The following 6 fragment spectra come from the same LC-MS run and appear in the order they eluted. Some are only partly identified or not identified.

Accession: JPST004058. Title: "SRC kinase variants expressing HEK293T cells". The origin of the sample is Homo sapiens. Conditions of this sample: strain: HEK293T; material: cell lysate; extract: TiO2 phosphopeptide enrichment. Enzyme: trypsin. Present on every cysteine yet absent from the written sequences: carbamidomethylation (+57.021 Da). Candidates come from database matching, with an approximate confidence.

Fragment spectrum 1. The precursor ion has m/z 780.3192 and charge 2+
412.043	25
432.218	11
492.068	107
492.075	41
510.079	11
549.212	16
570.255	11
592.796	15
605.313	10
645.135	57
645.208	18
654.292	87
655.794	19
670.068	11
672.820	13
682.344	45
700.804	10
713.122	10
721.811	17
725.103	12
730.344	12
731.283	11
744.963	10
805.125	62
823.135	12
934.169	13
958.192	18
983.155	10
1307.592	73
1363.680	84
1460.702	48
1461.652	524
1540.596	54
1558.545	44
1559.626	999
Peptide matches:
#1 AT[Phospho]PAQTPRS[Phospho]EDAR	45%
#2 AT[Phospho]PAQT[Phospho]PRSEDAR	45%
Protein match: DNA replication licensing factor MCM4 (MCM4, P33991)
Peak annotations, assuming the first: y9++ (570.255) | y11 (1307.592) | y11++ (654.292) | b5 (549.212) | y11-H3PO4++ (605.313) | p (1559.626)

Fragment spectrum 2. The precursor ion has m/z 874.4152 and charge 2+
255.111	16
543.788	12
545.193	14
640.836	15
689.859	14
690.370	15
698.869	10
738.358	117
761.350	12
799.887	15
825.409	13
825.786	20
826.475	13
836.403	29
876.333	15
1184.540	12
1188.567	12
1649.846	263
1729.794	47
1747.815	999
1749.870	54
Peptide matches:
#1 GSQPPPAAESQS[Phospho]SLRR	20%
#2 GSQPPPAAESQSS[Phospho]LRR	20%
#3 GSQPPPAAES[Phospho]QSSLRR	15%
Peak annotations, assuming the first: y10 (1184.540) | y13++ (738.358) | y10-H3PO4++ (543.788) | y12-H3PO4++ (640.836) | b3-H2O (255.111) | p-H3PO4++ (825.409) | p (1747.815)

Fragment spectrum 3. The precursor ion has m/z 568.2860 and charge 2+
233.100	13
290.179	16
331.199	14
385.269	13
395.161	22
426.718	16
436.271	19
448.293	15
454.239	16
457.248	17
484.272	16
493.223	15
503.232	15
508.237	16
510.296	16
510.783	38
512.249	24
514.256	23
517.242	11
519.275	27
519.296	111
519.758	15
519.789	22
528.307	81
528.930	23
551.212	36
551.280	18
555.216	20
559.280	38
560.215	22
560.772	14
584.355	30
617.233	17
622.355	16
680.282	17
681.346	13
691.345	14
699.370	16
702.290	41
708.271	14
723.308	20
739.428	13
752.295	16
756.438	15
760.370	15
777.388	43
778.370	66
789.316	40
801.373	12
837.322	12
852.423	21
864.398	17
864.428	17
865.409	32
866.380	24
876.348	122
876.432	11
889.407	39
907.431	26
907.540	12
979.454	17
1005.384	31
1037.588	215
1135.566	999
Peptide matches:
#1 LRS[Phospho]DGAAIPR	90%
Monoisotopic mass: 1134.5547 Da; Mass error: +2.4 ppm; Explained intensity: 47%; Bond coverage: 5 of 9; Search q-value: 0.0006; Protein match: SLIT-ROBO Rho GTPase-activating protein 3 (SRGAP3, O43295); Order not shown by the fragments: L1-R2, G5-A6, A7-I8, P9-R10
Peak annotations: y6 (584.355) | y7 (699.370) | y8 (866.380) | b6 (680.282) | b8 (864.398) | y5-NH3 (510.296) | y9-NH3++ (503.232) | b4-H3PO4 (454.239) | p-H3PO4++ (519.296) | p-H2O++ (559.280) | p (1135.566)

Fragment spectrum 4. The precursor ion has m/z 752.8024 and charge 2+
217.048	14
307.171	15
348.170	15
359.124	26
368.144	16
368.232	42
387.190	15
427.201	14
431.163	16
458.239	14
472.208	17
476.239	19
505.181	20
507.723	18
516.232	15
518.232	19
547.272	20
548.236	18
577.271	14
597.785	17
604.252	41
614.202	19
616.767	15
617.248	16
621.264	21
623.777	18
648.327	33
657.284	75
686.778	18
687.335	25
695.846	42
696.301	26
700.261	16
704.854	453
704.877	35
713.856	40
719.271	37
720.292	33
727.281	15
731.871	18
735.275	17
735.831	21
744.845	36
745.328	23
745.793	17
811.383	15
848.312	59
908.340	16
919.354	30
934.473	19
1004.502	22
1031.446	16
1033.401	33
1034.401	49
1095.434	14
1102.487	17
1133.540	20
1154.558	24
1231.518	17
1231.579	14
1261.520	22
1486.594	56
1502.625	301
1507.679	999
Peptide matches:
#1 NEDLNAEDVY[Phospho]SR	60%
#2 NEDLNAEDVYS[Phospho]R	30%
Protein match: Lanosterol 14-alpha demethylase (CYP51A1, Q16850)
Peak annotations, assuming the first: y3 (505.181) | y4 (604.252) | y5 (719.271) | y6 (848.312) | y7 (919.354) | y8 (1033.401) | y10 (1261.520) | b3 (359.124) | b4 (472.208) | b6 (657.284) | y11-H2O++ (686.778)

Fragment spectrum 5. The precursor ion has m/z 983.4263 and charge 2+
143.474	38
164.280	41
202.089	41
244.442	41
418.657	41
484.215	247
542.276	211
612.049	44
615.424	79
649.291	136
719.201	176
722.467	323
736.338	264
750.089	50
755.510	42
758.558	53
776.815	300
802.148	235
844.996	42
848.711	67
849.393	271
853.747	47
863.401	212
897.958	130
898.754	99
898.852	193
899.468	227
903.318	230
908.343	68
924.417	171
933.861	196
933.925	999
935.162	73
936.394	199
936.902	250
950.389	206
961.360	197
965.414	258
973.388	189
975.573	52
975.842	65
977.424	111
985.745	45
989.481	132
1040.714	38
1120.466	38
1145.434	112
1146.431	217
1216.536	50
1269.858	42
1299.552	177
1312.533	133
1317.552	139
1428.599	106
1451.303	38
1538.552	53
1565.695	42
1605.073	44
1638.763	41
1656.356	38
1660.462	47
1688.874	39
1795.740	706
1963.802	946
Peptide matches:
#1 AVPM[Oxidation]APAPAS[Phospho]PGSSNDSSAR	45%
Peak annotations: y6 (649.291) | y10 (977.424) | y13 (1312.533) | y18 (1795.740) | b14 (1317.552) | y18-H3PO4++ (849.393) | b14-H2O (1299.552)

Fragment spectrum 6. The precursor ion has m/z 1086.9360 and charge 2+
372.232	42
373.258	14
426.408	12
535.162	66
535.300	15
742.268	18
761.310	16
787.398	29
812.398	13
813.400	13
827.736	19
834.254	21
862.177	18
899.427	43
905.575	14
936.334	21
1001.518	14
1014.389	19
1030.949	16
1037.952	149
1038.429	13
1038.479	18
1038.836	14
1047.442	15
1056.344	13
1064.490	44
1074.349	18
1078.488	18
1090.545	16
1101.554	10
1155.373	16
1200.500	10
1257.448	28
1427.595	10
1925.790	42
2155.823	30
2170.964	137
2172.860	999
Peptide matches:
#1 SCSMS[Phospho]PQDTVTSYNYPQK	45%
#2 SCS[Phospho]MSPQDTVTSYNYPQK	5%
Peak annotations, assuming the first: y6 (812.398) | y7 (899.427) | y16 (1925.790) | b5-H3PO4 (535.162) | b10-H2O (1155.373) | p-H3PO4++ (1037.952) | p (2172.860) | y6 13C (813.400)